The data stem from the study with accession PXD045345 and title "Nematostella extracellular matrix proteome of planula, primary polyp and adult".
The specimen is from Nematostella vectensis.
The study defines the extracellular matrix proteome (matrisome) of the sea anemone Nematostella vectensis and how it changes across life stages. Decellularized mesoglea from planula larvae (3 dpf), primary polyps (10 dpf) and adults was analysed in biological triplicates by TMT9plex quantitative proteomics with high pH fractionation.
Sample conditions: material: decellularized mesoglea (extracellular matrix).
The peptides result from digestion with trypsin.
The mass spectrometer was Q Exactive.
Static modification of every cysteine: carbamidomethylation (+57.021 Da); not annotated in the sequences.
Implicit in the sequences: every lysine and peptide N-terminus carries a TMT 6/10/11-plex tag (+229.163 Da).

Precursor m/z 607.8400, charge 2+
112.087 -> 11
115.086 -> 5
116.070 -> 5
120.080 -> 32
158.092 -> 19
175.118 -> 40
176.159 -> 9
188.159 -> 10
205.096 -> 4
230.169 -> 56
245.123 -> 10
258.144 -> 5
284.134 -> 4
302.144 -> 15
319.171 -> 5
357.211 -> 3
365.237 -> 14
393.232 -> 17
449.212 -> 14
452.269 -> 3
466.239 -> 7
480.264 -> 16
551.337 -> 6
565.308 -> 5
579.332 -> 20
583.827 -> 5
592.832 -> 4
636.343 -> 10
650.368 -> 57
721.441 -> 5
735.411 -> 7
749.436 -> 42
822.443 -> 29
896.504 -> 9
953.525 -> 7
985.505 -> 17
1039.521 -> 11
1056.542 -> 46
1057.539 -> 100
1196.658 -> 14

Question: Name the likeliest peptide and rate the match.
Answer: YSVAVFGSR [confident, 99%]

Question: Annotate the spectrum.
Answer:
- 650.368: b4
- 230.169: whole tag
- 749.436: b5
- 175.118: y1
- 120.080: imm F
- 822.443: y8
- 579.332: b3
- 158.092: y1-NH3
- 393.232: b1
- 480.264: b2
- 302.144: y3-NH3
- 449.212: y4-NH3
- 365.237: a1
- 112.087: imm R-NH3
- 636.343: y6
- 245.123: y2-NH3
- 896.504: b6
- 735.411: y7
- 953.525: b7
- 466.239: y4
- 551.337: a3
- 319.171: y3
- 258.144: int(SVA)
- 721.441: a5
- 565.308: y5
- 205.096: int(FG)
- 452.269: a2
- 357.211: int(SVAV)

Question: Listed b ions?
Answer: b1, b2, b3, b4, b5, b6 and b7.

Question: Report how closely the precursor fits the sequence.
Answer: The mass error is -0.3 ppm, as the calculated m/z is 607.8402.

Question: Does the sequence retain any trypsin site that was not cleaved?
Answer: No site was missed.

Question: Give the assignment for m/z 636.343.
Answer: m/z: 636.343 | Ion: y6 | Description: the last 6 residues (AVFGSR), charge 1+